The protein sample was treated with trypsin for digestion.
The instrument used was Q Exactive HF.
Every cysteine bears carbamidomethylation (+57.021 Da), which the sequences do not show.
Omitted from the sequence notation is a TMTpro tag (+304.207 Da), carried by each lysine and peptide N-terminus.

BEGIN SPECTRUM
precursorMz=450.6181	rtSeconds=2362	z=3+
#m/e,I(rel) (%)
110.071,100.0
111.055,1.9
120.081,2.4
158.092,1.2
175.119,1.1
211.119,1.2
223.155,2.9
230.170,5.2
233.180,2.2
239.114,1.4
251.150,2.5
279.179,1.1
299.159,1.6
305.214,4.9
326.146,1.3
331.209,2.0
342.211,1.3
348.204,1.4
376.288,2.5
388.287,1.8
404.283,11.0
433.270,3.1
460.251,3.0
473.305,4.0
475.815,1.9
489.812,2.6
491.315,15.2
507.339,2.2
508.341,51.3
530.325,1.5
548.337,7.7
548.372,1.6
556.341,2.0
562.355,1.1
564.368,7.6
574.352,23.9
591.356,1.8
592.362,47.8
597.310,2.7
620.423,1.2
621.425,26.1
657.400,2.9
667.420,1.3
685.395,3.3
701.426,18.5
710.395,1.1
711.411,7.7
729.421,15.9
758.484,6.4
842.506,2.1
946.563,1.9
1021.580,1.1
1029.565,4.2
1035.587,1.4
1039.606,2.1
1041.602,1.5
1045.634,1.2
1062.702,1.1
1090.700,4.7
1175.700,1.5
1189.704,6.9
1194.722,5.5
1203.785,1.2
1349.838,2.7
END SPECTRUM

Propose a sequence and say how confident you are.
VSTHLGK (firm)

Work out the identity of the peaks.
y(2) 508.341, y(3) 621.425, y(4) 758.484, y(6) 946.563, b(1) 404.283, b(2) 491.315, b(3) 592.362, b(4) 729.421, b(5) 842.506, b(2)-H2O 473.305, b(3)-H2O 574.352, b(4)-H2O 711.411, a(1) 376.288, a(3) 564.368, a(4) 701.426, prec 1349.838, int. TH-CO 211.119, int. HL-CO 223.155, int. TH 239.114, int. HL 251.150, int. STH 326.146, imm H 110.071, intact tag 305.214
Likely co-fragmented peptide: GLRPHLLIHEGVR, 4+, precursor 451.03. Ions: y(1) 175.119, y(3) 331.209, y(4) 460.251, y(5) 597.310, y(6) 710.395